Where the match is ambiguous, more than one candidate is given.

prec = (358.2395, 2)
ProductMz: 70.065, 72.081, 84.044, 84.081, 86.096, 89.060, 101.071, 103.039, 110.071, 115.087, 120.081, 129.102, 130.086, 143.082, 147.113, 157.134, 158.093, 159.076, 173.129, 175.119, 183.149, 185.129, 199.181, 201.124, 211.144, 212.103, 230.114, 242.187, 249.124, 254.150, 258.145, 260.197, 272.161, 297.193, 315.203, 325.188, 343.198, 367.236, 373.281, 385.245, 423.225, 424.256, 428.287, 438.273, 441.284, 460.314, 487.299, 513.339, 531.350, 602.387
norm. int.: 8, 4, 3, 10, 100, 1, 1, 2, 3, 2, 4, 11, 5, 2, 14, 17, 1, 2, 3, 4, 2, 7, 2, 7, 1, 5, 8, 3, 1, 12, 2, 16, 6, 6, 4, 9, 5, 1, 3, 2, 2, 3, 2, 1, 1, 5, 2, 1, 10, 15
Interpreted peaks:
147.113 → y1+
260.197 → y2+
373.281 → y3+
460.314 → y4+
531.350 → y5+
602.387 → y6+
185.129 → b2+
343.198 → b4+
129.102 → y1-H2O+
130.086 → y1-NH3+
242.187 → y2-H2O+
513.339 → y5-H2O+
325.188 → b4-H2O+
438.273 → b5-H2O+
157.134 → a2+
315.203 → a4+
115.087 → int AA-CO
143.082 → int AA
159.076 → int AS
173.129 → int SI-CO
201.124 → int SI
212.103 → int AAS-H2O
230.114 → int AAS
254.150 → int ASI-H2O
272.161 → int ASI
385.245 → int ASIL
84.081 → imm K-NH3
86.096 → imm L/I
Call: LAASILK, very strong, 99%
Calculated mass: 714.4640 Da | Cleavages seen: 6 of 6 | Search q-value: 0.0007

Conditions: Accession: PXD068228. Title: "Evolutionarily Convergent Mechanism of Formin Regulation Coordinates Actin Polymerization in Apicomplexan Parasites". The specimen is from Toxoplasma gondii ME49. The sample: strain: ME49; extract: in-gel tryptic digest. Peptides were produced with trypsin as the protease. Spectra from Orbitrap Eclipse.